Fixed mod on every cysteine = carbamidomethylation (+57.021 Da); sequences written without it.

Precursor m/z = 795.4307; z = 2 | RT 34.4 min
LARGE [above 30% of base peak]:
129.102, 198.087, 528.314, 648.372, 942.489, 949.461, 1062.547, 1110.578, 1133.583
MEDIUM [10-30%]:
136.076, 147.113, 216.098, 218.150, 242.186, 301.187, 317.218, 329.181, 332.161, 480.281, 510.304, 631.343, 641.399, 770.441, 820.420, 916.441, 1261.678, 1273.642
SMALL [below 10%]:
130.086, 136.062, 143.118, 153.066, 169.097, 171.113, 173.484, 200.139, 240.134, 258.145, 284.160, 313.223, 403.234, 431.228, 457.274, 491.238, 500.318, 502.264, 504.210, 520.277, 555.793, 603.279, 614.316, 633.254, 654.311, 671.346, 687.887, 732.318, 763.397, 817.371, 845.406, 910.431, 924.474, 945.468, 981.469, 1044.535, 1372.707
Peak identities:
y1 +K	147.11
y2 +A	218.15
y3 +V	317.22
y4 +Y	480.28
y6 +PA	648.37
y7 +D	763.40
y8 +G	820.42
y9 +E	949.46
y10 +L	1062.55
y11 +A	1133.58
y12 +K	1261.68
y12 2+	631.34
y13 2+ +L	687.89
b3 +GSA	216.10
b4 +L	329.18
b5 +K	457.27
b6 +A	528.31
b7 +L	641.40
b8 +E	770.44
b10 +GD	942.49
b11 2+ +P	520.28
b12 +A	1110.58
b12 2+	555.79
b13 +Y	1273.64
b14 +V	1372.71
y1-H2O	129.10
y1-NH3	130.09
y2-H2O	200.14
y10-H2O	1044.54
b3-H2O	198.09
b6-H2O	510.30
b10-H2O	924.47
a4	301.19
a6	500.32
int VA-CO	143.12
int PA	169.10
int VA	171.11
int LK	242.19
int ALK	313.22
int PAY	332.16
int PAYV	431.23
int PAYVA	502.26
immonium Y	136.08
Shortlist:
1) GSALKALEGDPAYVAK (confidence 0.99)
Modifications: none; Error: +0.5 ppm; Share of listed intensity explained: 87%; Bond coverage: 13 of 15; Precursor neutral mass: 1588.847 Da; Order not shown by the fragments: G1-A3

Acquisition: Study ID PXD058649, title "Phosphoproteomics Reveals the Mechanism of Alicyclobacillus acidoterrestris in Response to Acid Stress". Source organism: Alicyclobacillus acidoterrestris. The study asks how the juice-spoilage bacterium Alicyclobacillus acidoterrestris responds to acid stress at the level of protein phosphorylation. Log-phase cells were moved into medium at pH 2.0, 2.5, 3.0 or 4.0 (control) for 20 or 60 minutes and analysed by quantitative phosphoproteomics. Recorded for this sample: material: cells; medium: AAM medium. The protease used was trypsin. Spectra from Q Exactive HF, fragmentation method HCD.